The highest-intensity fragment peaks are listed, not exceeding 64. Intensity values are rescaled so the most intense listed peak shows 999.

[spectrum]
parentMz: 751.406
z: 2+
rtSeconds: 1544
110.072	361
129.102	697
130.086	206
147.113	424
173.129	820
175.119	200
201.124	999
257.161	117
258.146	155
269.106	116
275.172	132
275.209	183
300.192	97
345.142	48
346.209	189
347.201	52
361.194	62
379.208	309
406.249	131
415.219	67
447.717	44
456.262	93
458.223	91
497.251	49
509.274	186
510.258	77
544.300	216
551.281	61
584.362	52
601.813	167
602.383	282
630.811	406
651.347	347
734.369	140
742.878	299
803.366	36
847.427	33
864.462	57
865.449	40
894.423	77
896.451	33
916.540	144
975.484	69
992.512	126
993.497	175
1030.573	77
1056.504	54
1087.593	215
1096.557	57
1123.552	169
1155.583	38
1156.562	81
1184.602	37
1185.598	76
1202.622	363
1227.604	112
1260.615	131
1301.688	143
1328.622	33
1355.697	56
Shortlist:
#1 SLVDGNGEKPVMKK - firm, 99%
Modifications: none
Chemical formula: C64H112N18O21S
Calculated monoisotopic mass: 1500.7970 Da
Share of listed intensity explained: 56%
Backbone bonds with an ion: 7 of 13
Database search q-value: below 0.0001
Source protein: Lymphocyte-specific helicase (Hells, Q60848)
Order not shown by the fragments: S1-L2, N6-V11
Interpreted peaks: 147.113 y(1)+ | 275.209 y(2)+ | 406.249 y(3)+ | 1030.573 y(9)+ | 1087.593 y(10)+ | 544.300 y(10)++ | 1202.622 y(11)+ | 601.813 y(11)++ | 1301.688 y(12)+ | 651.347 y(12)++ | 201.124 b(2)+ | 300.192 b(3)+ | 415.219 b(4)+ | 1096.557 b(11)+ | 1227.604 b(12)+ | 1355.697 b(13)+ | 129.102 y(1)-H2O+ | 130.086 y(1)-NH3+ | 1184.602 y(11)-H2O+ | 1185.598 y(11)-NH3+ | 173.129 a(2)+ | 258.146 int(EK) | 456.262 int(KPVM)

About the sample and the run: Biological source: Mus musculus. The protein sample was treated with trypsin for digestion. Acquired on Q Exactive HF-X with HCD.